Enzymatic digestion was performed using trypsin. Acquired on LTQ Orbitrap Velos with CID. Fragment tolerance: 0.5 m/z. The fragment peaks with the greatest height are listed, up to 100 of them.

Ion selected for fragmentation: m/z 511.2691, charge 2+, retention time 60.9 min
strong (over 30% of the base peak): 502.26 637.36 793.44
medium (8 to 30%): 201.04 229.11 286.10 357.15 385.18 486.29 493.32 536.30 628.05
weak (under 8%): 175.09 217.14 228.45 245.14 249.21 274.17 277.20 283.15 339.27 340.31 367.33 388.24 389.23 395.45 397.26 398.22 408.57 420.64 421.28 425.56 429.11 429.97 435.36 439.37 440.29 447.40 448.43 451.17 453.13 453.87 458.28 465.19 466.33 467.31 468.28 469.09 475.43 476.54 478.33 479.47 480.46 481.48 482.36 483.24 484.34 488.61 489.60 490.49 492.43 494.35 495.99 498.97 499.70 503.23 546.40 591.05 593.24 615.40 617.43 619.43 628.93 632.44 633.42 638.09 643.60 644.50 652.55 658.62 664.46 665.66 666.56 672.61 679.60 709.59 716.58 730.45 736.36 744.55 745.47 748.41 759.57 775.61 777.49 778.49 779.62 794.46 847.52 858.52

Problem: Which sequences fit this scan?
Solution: DLGVTFDVR (0.99)

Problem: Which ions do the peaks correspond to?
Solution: 201.04 is a(2), 229.11 is b(2), 274.17 is y(2), 286.10 is b(3), 357.15 is a(4), 385.18 is b(4), 389.23 is y(3), 397.26 is y(7)++, 453.87 is y(8)++, 468.28 is b(5)-H2O, 469.09 is b(5)-H2O M+1, 486.29 is b(5), 502.26 is precursor-H2O++, 536.30 is y(4), 633.42 is b(6), 637.36 is y(5), 730.45 is b(7)-H2O, 736.36 is y(6), 748.41 is b(7), 793.44 is y(7), 794.46 is y(7) M+1